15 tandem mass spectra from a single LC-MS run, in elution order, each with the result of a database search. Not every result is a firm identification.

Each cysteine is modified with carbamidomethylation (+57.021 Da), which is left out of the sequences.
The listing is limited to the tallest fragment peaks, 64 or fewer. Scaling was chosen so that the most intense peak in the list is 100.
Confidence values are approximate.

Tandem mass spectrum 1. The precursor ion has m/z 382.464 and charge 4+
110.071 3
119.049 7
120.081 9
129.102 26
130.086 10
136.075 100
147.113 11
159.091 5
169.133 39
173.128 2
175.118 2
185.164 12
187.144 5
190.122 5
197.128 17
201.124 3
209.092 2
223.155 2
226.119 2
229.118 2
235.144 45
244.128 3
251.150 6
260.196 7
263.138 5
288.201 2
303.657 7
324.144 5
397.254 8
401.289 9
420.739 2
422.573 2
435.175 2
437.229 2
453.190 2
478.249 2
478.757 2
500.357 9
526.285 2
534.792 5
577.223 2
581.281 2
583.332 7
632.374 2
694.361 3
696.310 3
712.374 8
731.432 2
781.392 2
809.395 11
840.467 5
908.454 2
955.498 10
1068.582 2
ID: YVPVIDKEWHLK (prob. 0.99)
Modified residues: none
Cleavages seen: 9 of 11
Neutral mass: 1525.827 Da
Peak labels: {"110.071": "immonium H", "129.102": "y1-18", "130.086": "y1-17", "136.075": "immonium Y", "147.113": "y1", "159.091": "immonium W", "169.133": "int VP-28", "197.128": "int VP", "201.124": "int ID-28", "223.155": "int HL-28", "229.118": "int ID", "235.144": "a2", "244.128": "int DK", "251.150": "int HL", "260.196": "y2", "263.138": "b2", "324.144": "int WH", "397.254": "y3", "420.739": "y6^2+", "437.229": "int WHL", "478.249": "y7^2+", "526.285": "y8-17^2+", "534.792": "y8^2+", "581.281": "int KEWH", "583.332": "y4", "694.361": "y5-18", "712.374": "y5", "840.467": "y6", "955.498": "y7", "1068.582": "y8"}

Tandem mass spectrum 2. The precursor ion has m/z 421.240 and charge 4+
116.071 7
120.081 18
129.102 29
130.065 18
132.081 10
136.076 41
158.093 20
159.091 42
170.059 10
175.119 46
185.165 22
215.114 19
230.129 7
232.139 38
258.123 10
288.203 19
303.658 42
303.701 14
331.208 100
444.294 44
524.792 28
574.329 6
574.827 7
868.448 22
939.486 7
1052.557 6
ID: WAIKDKGYYLIVGR (prob. 0.90)
Modified residues: none
Cleavages seen: 5 of 13
Neutral mass: 1680.931 Da
Peak labels: {"136.076": "immonium Y", "158.093": "y1-17", "159.091": "immonium W", "175.119": "y1", "215.114": "y2-17", "230.129": "a2", "232.139": "y2", "258.123": "b2", "331.208": "y3", "444.294": "y4"}

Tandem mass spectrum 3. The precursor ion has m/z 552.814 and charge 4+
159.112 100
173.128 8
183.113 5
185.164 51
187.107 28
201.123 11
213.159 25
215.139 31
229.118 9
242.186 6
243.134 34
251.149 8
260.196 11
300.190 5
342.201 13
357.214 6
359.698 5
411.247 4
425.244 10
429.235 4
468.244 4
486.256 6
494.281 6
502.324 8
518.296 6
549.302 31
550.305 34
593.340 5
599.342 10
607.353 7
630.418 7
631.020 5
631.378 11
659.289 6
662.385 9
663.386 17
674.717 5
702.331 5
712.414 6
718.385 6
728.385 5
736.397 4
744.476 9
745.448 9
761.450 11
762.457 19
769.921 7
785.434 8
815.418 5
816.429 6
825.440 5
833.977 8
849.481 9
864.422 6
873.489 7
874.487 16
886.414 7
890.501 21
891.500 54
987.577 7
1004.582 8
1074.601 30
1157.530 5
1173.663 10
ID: SVLEIKDLHVSIEDKEILK (prob. 0.90)
Modified residues: none
Cleavages seen: 14 of 18
Neutral mass: 2207.227 Da
Peak labels: {"159.112": "a2", "187.107": "b2", "242.186": "y2-18", "260.196": "y2", "300.190": "b3", "342.201": "int VLE", "357.214": "int IKD", "429.235": "b4", "486.256": "int EIKD", "494.281": "y8^2+", "502.324": "y4", "518.296": "b9^2+", "630.418": "y5", "674.717": "y17^3+", "712.414": "y12^2+", "745.448": "y6", "769.921": "y13^2+", "785.434": "b7", "833.977": "y14^2+", "874.487": "y7", "890.501": "y15^2+", "987.577": "y8", "1074.601": "y9", "1173.663": "y10"}

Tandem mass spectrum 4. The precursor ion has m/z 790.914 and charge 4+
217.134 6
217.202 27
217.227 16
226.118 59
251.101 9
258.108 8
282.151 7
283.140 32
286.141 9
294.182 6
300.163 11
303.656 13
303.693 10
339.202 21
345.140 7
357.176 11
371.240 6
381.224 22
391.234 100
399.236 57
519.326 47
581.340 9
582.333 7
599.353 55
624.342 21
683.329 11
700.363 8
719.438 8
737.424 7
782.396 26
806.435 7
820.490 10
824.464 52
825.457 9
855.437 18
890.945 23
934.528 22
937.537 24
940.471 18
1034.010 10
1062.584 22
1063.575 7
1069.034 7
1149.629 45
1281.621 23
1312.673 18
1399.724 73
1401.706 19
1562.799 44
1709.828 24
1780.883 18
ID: SIGNKVPQLSAGEVAFYSYSQNTTVKPFK (prob. 0.99)
Modified residues: none
Cleavages seen: 18 of 28
Neutral mass: 3159.627 Da
Peak labels: {"226.118": "int PQ", "251.101": "int YS", "258.108": "int AGE", "286.141": "int GEV", "294.182": "y2", "300.163": "int GNK", "339.202": "int PQL", "345.140": "int SAGE", "357.176": "int AGEV", "391.234": "y3", "399.236": "int GNKV", "519.326": "y4", "581.340": "b6-18", "582.333": "b6-17", "599.353": "b6", "700.363": "y12^2+", "719.438": "y6", "820.490": "y7", "824.464": "b8", "855.437": "y14^2+", "890.945": "y15^2+", "934.528": "y8", "937.537": "b9", "940.471": "y16^2+", "1062.584": "y9", "1069.034": "y19^2+", "1149.629": "y10", "1312.673": "y11", "1399.724": "y12", "1562.799": "y13", "1709.828": "y14", "1780.883": "y15"}

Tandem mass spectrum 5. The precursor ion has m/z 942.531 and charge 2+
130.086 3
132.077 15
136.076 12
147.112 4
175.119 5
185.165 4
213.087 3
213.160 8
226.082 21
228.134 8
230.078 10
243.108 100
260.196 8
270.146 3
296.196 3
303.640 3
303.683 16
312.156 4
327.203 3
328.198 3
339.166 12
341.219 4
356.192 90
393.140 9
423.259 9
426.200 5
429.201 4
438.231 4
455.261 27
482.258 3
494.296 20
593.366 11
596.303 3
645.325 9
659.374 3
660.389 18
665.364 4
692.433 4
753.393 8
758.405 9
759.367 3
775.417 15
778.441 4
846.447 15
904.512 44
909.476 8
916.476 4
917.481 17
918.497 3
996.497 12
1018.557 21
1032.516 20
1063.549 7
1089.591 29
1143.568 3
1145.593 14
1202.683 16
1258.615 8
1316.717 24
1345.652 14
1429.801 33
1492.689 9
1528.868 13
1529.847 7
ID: NQLVLNLANPDVVAYIK (prob. 0.99)
Modified residues: none
Cleavages seen: 14 of 16
Neutral mass: 1883.047 Da
Peak labels: {"130.086": "y1-17", "136.076": "immonium Y", "147.112": "y1", "185.165": "int LV-28", "213.087": "int PD", "213.160": "int LV", "226.082": "b2-17", "228.134": "int LN", "243.108": "b2", "260.196": "y2", "312.156": "int PDV", "327.203": "int VLN", "328.198": "a3", "339.166": "b3-17", "341.219": "int QLV", "356.192": "b3", "423.259": "y3", "426.200": "int NPDV", "438.231": "b4-17", "455.261": "b4", "482.258": "int PDVVA", "494.296": "y4", "593.366": "y5", "645.325": "int PDVVAY", "665.364": "b6-17", "692.433": "y6", "778.441": "b7-17", "904.512": "y8", "1018.557": "y9", "1089.591": "y10", "1202.683": "y11", "1316.717": "y12", "1429.801": "y13", "1528.868": "y14"}

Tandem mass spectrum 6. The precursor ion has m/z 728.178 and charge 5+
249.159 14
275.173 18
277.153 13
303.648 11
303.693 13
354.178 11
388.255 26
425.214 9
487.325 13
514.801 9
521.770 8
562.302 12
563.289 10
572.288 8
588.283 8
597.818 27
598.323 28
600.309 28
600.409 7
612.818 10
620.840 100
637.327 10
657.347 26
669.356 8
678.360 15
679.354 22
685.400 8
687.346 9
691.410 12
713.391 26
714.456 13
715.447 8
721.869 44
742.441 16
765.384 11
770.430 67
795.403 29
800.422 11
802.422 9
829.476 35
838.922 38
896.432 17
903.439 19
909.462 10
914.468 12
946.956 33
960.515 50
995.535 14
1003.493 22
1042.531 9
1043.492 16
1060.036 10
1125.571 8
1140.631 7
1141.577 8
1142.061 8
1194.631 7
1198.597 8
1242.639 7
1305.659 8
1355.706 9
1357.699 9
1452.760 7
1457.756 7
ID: VRTENISNQTVIYILSESFSDPDRVQGVNLSR (prob. 0.99)
Modified residues: none
Cleavages seen: 18 of 31
Neutral mass: 3635.854 Da
Peak labels: {"249.159": "int IY-28", "277.153": "int IY", "514.801": "y9^2+", "521.770": "b9^2+", "563.289": "b10-18^2+", "572.288": "b10^2+", "600.309": "b5", "612.818": "b11-18^2+", "620.840": "y11^2+", "669.356": "b12-18^2+", "678.360": "b12^2+", "685.400": "a6", "713.391": "b6", "721.869": "y13^2+", "795.403": "y14^2+", "800.422": "b7", "838.922": "y15^2+", "903.439": "y16^2+", "914.468": "b8", "946.956": "y17^2+", "1003.493": "y18^2+", "1042.531": "b9", "1060.036": "y19^2+", "1125.571": "b10-18", "1141.577": "b20^2+", "1242.639": "b11", "1355.706": "b12"}

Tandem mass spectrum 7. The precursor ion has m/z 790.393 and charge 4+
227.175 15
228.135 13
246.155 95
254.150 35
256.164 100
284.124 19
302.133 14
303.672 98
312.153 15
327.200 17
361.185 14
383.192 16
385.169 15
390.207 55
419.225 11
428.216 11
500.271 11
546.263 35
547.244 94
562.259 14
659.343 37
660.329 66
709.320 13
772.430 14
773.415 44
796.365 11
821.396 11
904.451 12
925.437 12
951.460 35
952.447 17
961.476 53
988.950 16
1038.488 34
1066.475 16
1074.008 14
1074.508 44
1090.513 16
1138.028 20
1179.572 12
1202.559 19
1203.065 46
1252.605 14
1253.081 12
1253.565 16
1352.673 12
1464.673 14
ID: GVVVAETVEQAVEAAHEM(ox)LLDNKFGDSGAR (prob. 0.90)
Modified residues: oxidation on M18
Cleavages seen: 13 of 29
Neutral mass: 3157.543 Da
Peak labels: {"246.155": "y2", "256.164": "b3", "284.124": "int AET-18", "302.133": "int AET", "390.207": "y4", "562.259": "y6", "709.320": "y7", "925.437": "b18-17^2+", "951.460": "y9", "988.950": "y18^2+", "1038.488": "y19^2+", "1066.475": "y10", "1074.008": "y20^2+", "1138.028": "y21^2+", "1179.572": "y11", "1202.559": "y22^2+", "1203.065": "y22^2+ M+1"}

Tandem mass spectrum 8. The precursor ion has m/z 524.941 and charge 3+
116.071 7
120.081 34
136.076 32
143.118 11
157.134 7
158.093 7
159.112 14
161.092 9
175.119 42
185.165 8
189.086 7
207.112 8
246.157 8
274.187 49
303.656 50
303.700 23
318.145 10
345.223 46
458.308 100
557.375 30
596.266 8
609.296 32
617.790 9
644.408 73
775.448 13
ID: TSFIDYAMSVIVAR (prob. 0.99)
Modified residues: none
Cleavages seen: 8 of 13
Neutral mass: 1571.801 Da
Peak labels: {"120.081": "immonium F", "136.076": "immonium Y", "158.093": "y1-17", "161.092": "a2", "175.119": "y1", "189.086": "b2", "246.157": "y2", "318.145": "b3-18", "345.223": "y3", "458.308": "y4", "557.375": "y5", "644.408": "y6", "775.448": "y7"}

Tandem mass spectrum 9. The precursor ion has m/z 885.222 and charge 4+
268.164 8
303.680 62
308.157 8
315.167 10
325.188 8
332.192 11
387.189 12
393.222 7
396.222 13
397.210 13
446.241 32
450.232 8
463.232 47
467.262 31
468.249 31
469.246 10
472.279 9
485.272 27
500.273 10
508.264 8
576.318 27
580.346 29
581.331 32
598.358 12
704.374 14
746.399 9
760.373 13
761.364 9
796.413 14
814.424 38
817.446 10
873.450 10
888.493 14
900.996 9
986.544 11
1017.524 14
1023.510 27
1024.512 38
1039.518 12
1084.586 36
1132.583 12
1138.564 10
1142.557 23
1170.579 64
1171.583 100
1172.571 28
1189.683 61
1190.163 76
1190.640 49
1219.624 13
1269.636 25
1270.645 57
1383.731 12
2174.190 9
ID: QTIAAITDMSQPLGQAIGNRLEVLEALQIMQGK (prob. 0.90)
Modified residues: none
Cleavages seen: 13 of 32
Neutral mass: 3536.859 Da
Peak labels: {"268.164": "int PLG", "315.167": "y3-17", "325.188": "b3-18", "332.192": "y3", "396.222": "b4-18", "397.210": "b4-17", "463.232": "y4", "467.262": "b5-18", "468.249": "b5-17", "485.272": "b5", "500.273": "y9-18^2+", "576.318": "y5", "580.346": "b6-18", "581.331": "y15^3+", "598.358": "b6", "704.374": "y6", "796.413": "b8-18", "814.424": "b8", "817.446": "y7", "888.493": "y8", "1017.524": "y9", "1084.586": "y20^2+", "1142.557": "b11-18", "1189.683": "y22^2+"}

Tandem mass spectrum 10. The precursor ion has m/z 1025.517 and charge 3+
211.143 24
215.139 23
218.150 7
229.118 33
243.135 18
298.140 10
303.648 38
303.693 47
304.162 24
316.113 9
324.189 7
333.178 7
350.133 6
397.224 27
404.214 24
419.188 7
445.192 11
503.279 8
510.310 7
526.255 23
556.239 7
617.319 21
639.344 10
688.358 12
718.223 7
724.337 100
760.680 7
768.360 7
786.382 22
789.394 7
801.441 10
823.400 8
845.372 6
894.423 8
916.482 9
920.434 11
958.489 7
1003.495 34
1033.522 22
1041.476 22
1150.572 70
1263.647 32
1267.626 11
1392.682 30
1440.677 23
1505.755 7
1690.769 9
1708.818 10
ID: EIPIWIADYVLASYGTGAIM(ox)AVPAHDER (prob. 0.90)
Modified residues: oxidation on M20
Cleavages seen: 10 of 27
Neutral mass: 3073.529 Da
Peak labels: {"215.139": "a2", "243.135": "b2", "304.162": "y2", "350.133": "int ADY", "397.224": "int PIW", "419.188": "y3", "556.239": "y4", "639.344": "b5", "724.337": "y6", "823.400": "y7", "1041.476": "y9", "1440.677": "y14", "1690.769": "y16"}
Further peaks fit a co-eluting peptide: EVIDSLEIFSDLANVADAK/2 at m/z 1025.02, with y2 218.150, b2 229.118, y3 333.178, y4 404.214, y5 503.279, y6 617.319, y7 688.358, b7 786.382, y8 801.441, y10 1003.495, y11 1150.572, y12 1263.647

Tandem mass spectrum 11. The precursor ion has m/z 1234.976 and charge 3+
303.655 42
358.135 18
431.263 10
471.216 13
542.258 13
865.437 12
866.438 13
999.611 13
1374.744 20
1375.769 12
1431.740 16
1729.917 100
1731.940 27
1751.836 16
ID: IMITTVGKILFNDIMPADLPYLQEPNNANLTDK (prob. 0.60); or another sequence or form (prob. 0.40)
Neutral mass: 3701.906 Da
Peak labels: {"865.437": "y15^2+", "1729.917": "y31^2+"}

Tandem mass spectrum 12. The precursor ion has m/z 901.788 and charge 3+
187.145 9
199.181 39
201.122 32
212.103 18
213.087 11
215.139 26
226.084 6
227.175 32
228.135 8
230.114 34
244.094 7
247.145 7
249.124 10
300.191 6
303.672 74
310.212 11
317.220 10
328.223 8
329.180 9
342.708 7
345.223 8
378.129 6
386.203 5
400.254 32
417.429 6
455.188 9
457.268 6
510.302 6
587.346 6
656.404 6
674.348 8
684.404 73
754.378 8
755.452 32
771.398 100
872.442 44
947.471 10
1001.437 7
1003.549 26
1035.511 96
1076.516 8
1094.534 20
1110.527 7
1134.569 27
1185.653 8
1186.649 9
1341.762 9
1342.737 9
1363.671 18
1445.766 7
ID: IITLEFDDFFVTQVYTPNAGDGLK (prob. 0.90)
Modified residues: none
Cleavages seen: 11 of 23
Neutral mass: 2702.342 Da
Peak labels: {"187.145": "int IT-28", "199.181": "a2", "201.122": "int VT", "212.103": "int PN", "215.139": "int IT", "227.175": "b2", "228.135": "int QV", "230.114": "int TQ", "244.094": "int AGD", "247.145": "int FV", "300.191": "y3-17", "310.212": "b3-18", "317.220": "y3", "328.223": "b3", "329.180": "int VTQ", "378.129": "int FDD", "386.203": "y8^2+", "455.188": "int PNAGD", "457.268": "int ITLE", "674.348": "y7", "754.378": "y8-17", "771.398": "y8", "872.442": "y9", "947.471": "b8", "1035.511": "y10", "1076.516": "b9-18", "1094.534": "b9", "1134.569": "y11", "1363.671": "y13"}

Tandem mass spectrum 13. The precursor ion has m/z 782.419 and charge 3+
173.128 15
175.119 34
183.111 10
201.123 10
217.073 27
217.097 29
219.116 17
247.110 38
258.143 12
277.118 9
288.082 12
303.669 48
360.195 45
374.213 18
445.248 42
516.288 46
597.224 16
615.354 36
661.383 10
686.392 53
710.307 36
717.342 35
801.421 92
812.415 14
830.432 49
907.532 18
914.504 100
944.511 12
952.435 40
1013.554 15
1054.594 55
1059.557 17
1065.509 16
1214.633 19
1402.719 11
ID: M(ox)VIIEDLISTGGSVLDAVAAAQR (prob. 0.99)
Modified residues: oxidation on M1
Cleavages seen: 15 of 22
Neutral mass: 2344.235 Da
Peak labels: {"173.128": "int IS-28", "175.119": "y1", "183.111": "b2-64", "201.123": "int IS", "219.116": "a2", "247.110": "b2", "360.195": "b3", "374.213": "y3", "445.248": "y4", "516.288": "y5", "615.354": "y6", "686.392": "y7", "717.342": "b6", "801.421": "y8", "812.415": "b7-18", "830.432": "b7", "914.504": "y9", "1013.554": "y10", "1214.633": "y13", "1402.719": "y15"}
Further peaks fit a co-eluting peptide: DHNTELLELFEAEDGDMIFFVTGSLKR/4 at m/z 782.38, with b5 597.224, b6 710.307, y8 907.532, b8 952.435, y9 1054.594

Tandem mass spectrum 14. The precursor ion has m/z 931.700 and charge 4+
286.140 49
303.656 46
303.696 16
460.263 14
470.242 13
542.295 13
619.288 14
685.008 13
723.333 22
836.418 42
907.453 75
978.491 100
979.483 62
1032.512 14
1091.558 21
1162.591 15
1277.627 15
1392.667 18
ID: SIMGVMSLGVGQGADVTITAEGADADDAIAAINETMTK (prob. 0.90)
Modified residues: none
Cleavages seen: 10 of 37
Neutral mass: 3722.771 Da
Peak labels: {"286.140": "int ADV", "470.242": "b5-18", "619.288": "b6", "723.333": "y6", "836.418": "y7", "907.453": "y8", "978.491": "y9", "1032.512": "b11", "1091.558": "y10", "1162.591": "y11", "1277.627": "y12", "1392.667": "y13"}

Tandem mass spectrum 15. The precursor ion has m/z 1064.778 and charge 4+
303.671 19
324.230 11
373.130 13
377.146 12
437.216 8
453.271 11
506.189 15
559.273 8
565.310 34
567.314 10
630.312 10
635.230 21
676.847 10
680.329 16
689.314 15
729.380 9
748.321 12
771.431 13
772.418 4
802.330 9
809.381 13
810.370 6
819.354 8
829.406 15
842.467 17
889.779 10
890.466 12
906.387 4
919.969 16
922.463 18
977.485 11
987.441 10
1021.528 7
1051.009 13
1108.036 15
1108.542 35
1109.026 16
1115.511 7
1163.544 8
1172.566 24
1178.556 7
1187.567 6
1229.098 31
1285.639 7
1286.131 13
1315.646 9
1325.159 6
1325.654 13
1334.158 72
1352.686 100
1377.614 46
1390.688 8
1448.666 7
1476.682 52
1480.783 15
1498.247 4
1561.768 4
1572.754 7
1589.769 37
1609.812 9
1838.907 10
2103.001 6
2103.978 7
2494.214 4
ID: DFNEEIASVEKDVLPIIENFDTQEKPFSVLEDKFDR (prob. 0.99)
Modified residues: none
Cleavages seen: 25 of 35
Neutral mass: 4255.083 Da
Peak labels: {"324.230": "int LPI", "377.146": "b3", "437.216": "y3", "453.271": "int PIIE", "506.189": "b4", "565.310": "y4", "567.314": "int PIIEN", "635.230": "b5", "676.847": "y11^2+", "680.329": "y5", "689.314": "b12^2+", "748.321": "b6", "802.330": "b7-17", "809.381": "y6", "819.354": "b7", "889.779": "y22^3+", "906.387": "b8", "919.969": "y15^2+", "922.463": "y7", "977.485": "y16^2+", "987.441": "b9-18", "1021.528": "y8", "1051.009": "y17^2+", "1108.036": "y18^2+", "1108.542": "y18^2+ M+1", "1163.544": "y19-18^2+", "1172.566": "y19^2+", "1229.098": "y20^2+", "1285.639": "y21^2+", "1286.131": "y21^2+ M+1", "1315.646": "b23-17^2+", "1325.159": "y22-18^2+", "1325.654": "y22-17^2+", "1334.158": "y22^2+", "1352.686": "y11", "1377.614": "b12", "1390.688": "y23^2+", "1476.682": "b13", "1480.783": "y12", "1561.768": "a14", "1572.754": "b14-17", "1589.769": "b14", "1609.812": "y13", "1838.907": "y15"}

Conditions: This one is from Streptococcus mutans serotype C. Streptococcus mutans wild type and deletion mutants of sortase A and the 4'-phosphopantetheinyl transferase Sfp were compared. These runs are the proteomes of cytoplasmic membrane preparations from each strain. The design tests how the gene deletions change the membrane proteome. Sample conditions: material: cytoplasmic membrane; medium: Terleckyj defined medium; genotype: wild type. The peptides result from digestion with trypsin. The peptides were measured on Q Exactive HF.